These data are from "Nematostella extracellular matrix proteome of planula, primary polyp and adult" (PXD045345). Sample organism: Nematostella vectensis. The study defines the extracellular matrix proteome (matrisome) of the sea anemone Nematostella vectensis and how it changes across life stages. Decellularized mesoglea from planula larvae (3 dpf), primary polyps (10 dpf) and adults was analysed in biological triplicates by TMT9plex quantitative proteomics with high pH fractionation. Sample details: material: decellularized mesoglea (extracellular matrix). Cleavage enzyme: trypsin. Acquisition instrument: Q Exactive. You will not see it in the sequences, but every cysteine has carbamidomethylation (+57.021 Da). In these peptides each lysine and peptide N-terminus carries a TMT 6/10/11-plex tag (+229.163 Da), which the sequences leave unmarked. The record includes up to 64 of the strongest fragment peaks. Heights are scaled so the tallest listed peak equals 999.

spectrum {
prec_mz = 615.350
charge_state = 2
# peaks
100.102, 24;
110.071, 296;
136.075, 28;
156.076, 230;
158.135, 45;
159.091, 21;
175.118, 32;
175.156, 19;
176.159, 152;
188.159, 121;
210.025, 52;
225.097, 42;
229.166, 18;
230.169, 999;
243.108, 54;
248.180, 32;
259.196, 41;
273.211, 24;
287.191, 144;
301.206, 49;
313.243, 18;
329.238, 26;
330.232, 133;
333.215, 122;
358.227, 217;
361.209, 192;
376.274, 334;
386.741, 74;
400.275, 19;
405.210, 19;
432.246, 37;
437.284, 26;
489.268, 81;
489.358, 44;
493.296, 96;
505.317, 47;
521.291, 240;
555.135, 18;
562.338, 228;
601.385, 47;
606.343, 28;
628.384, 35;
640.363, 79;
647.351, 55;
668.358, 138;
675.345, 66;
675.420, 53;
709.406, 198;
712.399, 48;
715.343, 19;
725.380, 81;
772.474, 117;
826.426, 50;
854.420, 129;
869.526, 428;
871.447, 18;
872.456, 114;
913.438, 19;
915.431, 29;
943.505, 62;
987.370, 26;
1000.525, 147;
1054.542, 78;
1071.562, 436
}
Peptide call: GAYFGEK
P(correct): 99%
Monoisotopic mass: 1228.6858 Da; Cleavages seen: 6 of 6; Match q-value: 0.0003; Protein's organism: Nematostella vectensis; Precursor neutral mass: 1228.685 Da; Order not shown by the fragments: none
Interpreted peaks: 136.075: immonium Y; 230.169: whole tag; 259.196: a1; 287.191: b1; 330.232: a2; 358.227: b2; 376.274: y1; 493.296: a3; 505.317: y2; 521.291: b3; 562.338: y3; 606.343: p-H2O^2; 640.363: a4; 668.358: b4; 709.406: y4; 725.380: b5; 826.426: a6; 854.420: b6; 943.505: y6